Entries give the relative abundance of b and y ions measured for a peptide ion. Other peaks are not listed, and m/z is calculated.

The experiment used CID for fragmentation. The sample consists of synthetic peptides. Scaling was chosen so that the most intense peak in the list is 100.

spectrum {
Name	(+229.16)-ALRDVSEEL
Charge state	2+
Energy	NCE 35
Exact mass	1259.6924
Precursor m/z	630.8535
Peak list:
(261.14 1) "y2"
(301.21 7) "b1"
(343.21 65) "b4^2"
(392.75 7) "b5^2"
(414.29 10) "b2"
(436.26 13) "b6^2"
(500.78 91) "b7^2"
(565.31 100) "b8^2"
(570.39 5) "b3"
(576.29 8) "y5"
(685.42 13) "b4"
(784.49 4) "b5"
(847.42 4) "y7"
(871.52 3) "b6"
(960.50 7) "y8"
(1000.56 8) "b7"
(1129.61 3) "b8"
}

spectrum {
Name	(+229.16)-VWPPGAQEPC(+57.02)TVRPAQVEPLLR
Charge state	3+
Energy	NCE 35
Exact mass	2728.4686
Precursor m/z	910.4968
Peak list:
(329.24 11) "b1"
(498.34 15) "y4"
(515.32 19) "b2"
(589.85 2) "y10^2"
(612.37 2) "b3"
(639.39 2) "y11^2"
(766.44 2) "b5"
(818.45 47) "y14^2"
(837.48 4) "b6"
(854.51 6) "y7"
(882.97 9) "y15^2"
(938.49 4) "b15^2"
(1002.52 2) "b16^2"
(1011.03 9) "y18^2"
(1022.60 6) "y9"
(1052.05 4) "b17^2"
(1059.56 21) "y19^2"
(1094.58 19) "b8"
(1108.09 100) "y20^2"
(1116.58 23) "b18^2"
(1178.70 2) "y10"
(1201.13 53) "y21^2"
(1221.64 4) "b20^2"
(1277.77 9) "y11"
}

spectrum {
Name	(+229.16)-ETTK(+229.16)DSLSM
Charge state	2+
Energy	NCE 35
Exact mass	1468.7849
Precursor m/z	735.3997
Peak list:
(359.21 6) "b1"
(460.26 8) "b2"
(517.30 100) "b5^2"
(552.23 3) "y5"
(561.31 24) "b3"
(617.36 25) "b7^2"
(660.87 27) "b8^2"
(909.49 3) "y6"
(1010.54 3) "y7"
(1033.59 1) "b5"
(1111.59 9) "y8"
}

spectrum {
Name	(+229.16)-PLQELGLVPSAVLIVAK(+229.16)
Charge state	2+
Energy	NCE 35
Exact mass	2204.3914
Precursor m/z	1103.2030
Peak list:
(376.28 8) "y1"
(440.31 7) "b2"
(447.31 14) "y2"
(546.38 14) "y3"
(568.37 13) "b3"
(659.47 9) "y4"
(669.95 6) "y11^2"
(697.41 30) "b4"
(698.46 5) "y12^2"
(772.55 9) "y5"
(810.49 24) "b5"
(867.51 30) "b6"
(871.62 4) "y6"
(942.65 3) "y7"
(980.60 64) "b7"
(1029.69 3) "y8"
(1079.67 100) "b8"
(1126.74 91) "y9"
(1225.81 27) "y10"
(1263.75 2) "b10"
(1334.79 3) "b11"
(1338.89 8) "y11"
(1395.91 28) "y12"
(1433.86 5) "b12"
(1509.00 14) "y13"
(1546.94 5) "b13"
(1638.04 8) "y14"
(1660.02 7) "b14"
(1759.09 5) "b15"
(1766.10 3) "y15"
(1830.13 4) "b16"
(1879.18 1) "y16"
}

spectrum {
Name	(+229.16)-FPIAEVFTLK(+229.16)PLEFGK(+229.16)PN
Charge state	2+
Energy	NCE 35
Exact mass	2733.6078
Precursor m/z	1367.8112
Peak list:
(474.29 2) "b2"
(587.38 9) "b3"
(644.39 5) "y4"
(658.41 15) "b4"
(744.45 3) "y9^2"
(787.46 37) "b5"
(791.46 11) "y5"
(802.99 8) "b10^2"
(851.52 3) "y11^2"
(886.52 32) "b6"
(908.06 6) "b12^2"
(920.50 7) "y6"
(925.05 4) "y12^2"
(972.58 12) "b13^2"
(974.59 5) "y13^2"
(1033.59 29) "b7"
(1039.11 5) "y14^2"
(1046.12 7) "b14^2"
(1074.63 10) "y15^2"
(1130.64 64) "y8"
(1131.17 36) "y16^2"
(1134.64 25) "b8"
(1179.70 17) "y17^2"
(1247.72 34) "b9"
(1253.26 100) "b16^2"
(1301.78 17) "b17^2"
(1487.90 28) "y9"
(1600.98 7) "y10"
(1604.98 93) "b10"
(1702.03 13) "y11"
(1815.12 7) "b12"
(1849.10 12) "y12"
(1944.16 13) "b13"
(1948.17 5) "y13"
}

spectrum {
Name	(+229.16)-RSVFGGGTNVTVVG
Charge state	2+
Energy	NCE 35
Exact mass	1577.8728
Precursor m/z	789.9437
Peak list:
(553.30 10) "b9^2"
(572.37 2) "b3"
(602.84 20) "b10^2"
(653.36 64) "b11^2"
(689.38 12) "y7"
(702.89 100) "b12^2"
(719.44 3) "b4"
(752.43 89) "b13^2"
(991.55 1) "b8"
(1105.60 2) "b9"
(1204.66 6) "b10"
(1305.71 4) "b11"
(1404.78 4) "b12"
}

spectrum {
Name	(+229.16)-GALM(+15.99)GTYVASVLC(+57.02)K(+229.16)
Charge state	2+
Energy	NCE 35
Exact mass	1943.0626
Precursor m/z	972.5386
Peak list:
(376.28 33) "y1"
(536.31 33) "y2"
(649.39 67) "y3"
(835.49 67) "y5"
(906.53 100) "y6"
(939.48 67) "b7"
(1005.60 33) "y7"
(1038.55 33) "b8"
(1168.66 67) "y8"
(1326.73 67) "y10"
(1408.77 33) "b12"
}

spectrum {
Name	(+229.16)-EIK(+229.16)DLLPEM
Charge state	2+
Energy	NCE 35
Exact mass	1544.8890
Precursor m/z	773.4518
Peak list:
(359.21 3) "b1"
(376.15 13) "y3"
(472.79 68) "b4^2"
(489.24 2) "y4"
(529.34 49) "b5^2"
(585.88 100) "b6^2"
(634.40 4) "b7^2"
(698.93 34) "b8^2"
(829.55 1) "b3"
(944.58 8) "b4"
(1057.67 9) "b5"
(1074.61 2) "y7"
(1170.75 38) "b6"
(1187.69 2) "y8"
}

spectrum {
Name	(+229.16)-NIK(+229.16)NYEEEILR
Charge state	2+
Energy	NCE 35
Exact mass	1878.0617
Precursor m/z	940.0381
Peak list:
(288.20 3) "y2"
(344.21 16) "b1"
(401.29 23) "y3"
(457.30 9) "b2"
(530.33 36) "y4"
(610.86 12) "b6^2"
(659.37 51) "y5"
(675.38 25) "b7^2"
(711.89 9) "y9^2"
(739.90 100) "b8^2"
(768.44 18) "y10^2"
(788.41 11) "y6"
(796.44 87) "b9^2"
(814.56 23) "b3"
(852.98 69) "b10^2"
(928.60 13) "b4"
(951.48 12) "y7"
(1065.52 27) "y8"
(1091.66 10) "b5"
(1220.70 57) "b6"
(1349.75 53) "b7"
(1422.78 29) "y9"
(1478.79 43) "b8"
(1535.86 20) "y10"
(1591.87 21) "b9"
(1704.96 63) "b10"
}